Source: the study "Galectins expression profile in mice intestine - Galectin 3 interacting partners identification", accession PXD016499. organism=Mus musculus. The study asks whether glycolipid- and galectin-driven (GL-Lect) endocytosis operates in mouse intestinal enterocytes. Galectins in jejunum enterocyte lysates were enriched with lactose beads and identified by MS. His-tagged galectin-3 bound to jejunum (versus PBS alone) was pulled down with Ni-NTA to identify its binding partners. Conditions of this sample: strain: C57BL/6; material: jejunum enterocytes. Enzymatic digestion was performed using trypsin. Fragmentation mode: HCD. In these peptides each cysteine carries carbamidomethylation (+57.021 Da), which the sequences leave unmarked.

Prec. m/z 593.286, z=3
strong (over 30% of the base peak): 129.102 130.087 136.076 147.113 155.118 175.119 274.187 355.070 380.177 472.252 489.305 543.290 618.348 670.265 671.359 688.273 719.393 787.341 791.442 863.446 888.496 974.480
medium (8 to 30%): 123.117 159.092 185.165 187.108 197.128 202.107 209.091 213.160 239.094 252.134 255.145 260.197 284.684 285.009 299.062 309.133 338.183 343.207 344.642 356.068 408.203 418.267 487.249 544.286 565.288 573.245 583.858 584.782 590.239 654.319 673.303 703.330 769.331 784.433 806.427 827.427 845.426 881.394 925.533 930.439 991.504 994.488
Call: [+42.0106]-FHVM[+15.9949]DVQGSTEASAIK
Confidence in the match: likely, 80%
Competing matches: -
Ions assigned:
y1-18	129.102
y1-17	130.087
y1	147.113
y2	260.197
b2-18	309.133
b5(2+)	344.642
b3-18	408.203
y4	418.267
y10-18(2+)	487.249
y5	489.305
b4	573.245
y6	618.348
b5-18	670.265
b5	688.273
y7	719.393
b6-18	769.331
b6	787.341
y8	806.427
y9	863.446
y10-17	974.480
y10	991.504